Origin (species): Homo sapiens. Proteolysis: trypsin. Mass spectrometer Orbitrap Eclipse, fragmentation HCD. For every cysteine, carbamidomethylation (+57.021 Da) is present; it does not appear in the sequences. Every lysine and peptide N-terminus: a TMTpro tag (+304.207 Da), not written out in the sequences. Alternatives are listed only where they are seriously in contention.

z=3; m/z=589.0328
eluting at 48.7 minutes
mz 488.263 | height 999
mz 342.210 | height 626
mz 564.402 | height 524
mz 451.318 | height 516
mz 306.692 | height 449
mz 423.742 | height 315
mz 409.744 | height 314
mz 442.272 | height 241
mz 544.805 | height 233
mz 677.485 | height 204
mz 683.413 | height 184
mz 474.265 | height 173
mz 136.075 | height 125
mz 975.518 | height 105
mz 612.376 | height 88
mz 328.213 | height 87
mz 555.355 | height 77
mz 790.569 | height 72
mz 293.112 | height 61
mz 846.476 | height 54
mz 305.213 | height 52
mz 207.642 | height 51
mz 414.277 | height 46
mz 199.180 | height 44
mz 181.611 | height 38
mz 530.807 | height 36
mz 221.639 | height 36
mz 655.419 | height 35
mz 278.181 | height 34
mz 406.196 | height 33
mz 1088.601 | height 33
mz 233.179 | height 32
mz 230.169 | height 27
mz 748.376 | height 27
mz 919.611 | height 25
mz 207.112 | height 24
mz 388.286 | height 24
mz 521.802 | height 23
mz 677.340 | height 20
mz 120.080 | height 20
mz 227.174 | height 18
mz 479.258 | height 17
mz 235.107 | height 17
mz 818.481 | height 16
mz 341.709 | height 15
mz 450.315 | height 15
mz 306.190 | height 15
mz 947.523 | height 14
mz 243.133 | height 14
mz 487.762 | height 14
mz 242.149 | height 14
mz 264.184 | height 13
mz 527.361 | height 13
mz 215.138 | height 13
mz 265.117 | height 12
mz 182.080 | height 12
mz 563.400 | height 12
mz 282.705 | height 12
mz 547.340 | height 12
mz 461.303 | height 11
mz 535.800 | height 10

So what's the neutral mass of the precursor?
1764.077 Da. Working: subtract the proton mass 1.00728 from the m/z, then multiply by 3.

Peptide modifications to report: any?
No reportable modification.

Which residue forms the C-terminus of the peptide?
Lysine (K)

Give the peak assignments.
451.318 (y1 +K), 564.402 (y2 +L), 282.705 (y2(2+)), 677.485 (y3 +L), 790.569 (y4 +L), 919.611 (y5 +E), 442.272 (b1 +H), 221.639 (b1(2+)), 555.355 (b2 +L), 278.181 (b2(2+)), 612.376 (b3 +G), 306.692 (b3(2+)), 683.413 (b4 +A), 342.210 (b4(2+)), 846.476 (b5 +Y), 423.742 (b5(2+)), 975.518 (b6 +E), 488.263 (b6(2+)), 1088.601 (b7 +L), 544.805 (b7(2+)), 479.258 (b6-H2O(2+)), 535.800 (b7-H2O(2+)), 414.277 (a1), 527.361 (a2), 655.419 (a4), 818.481 (a5), 947.523 (a6), 199.180 (LL-CO internal), 207.112 (AY-CO internal), 215.138 (EL-CO internal), 227.174 (LL internal), 235.107 (AY internal), 242.149 (LGA internal), 243.133 (EL internal), 265.117 (YE-CO internal), 293.112 (YE internal), 406.196 (YEL internal), 136.075 (immonium Y), 305.213 (whole tag)

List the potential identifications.
HLGAYELLLK
Certainty: 99%
Next best: none found

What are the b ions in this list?
b1, b2, b3, b4, b5, b6 and b7.

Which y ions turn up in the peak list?
y1, y2, y3, y4 and y5.

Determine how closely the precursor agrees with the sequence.
The computed m/z is 589.0338; the error is therefore -1.7 ppm.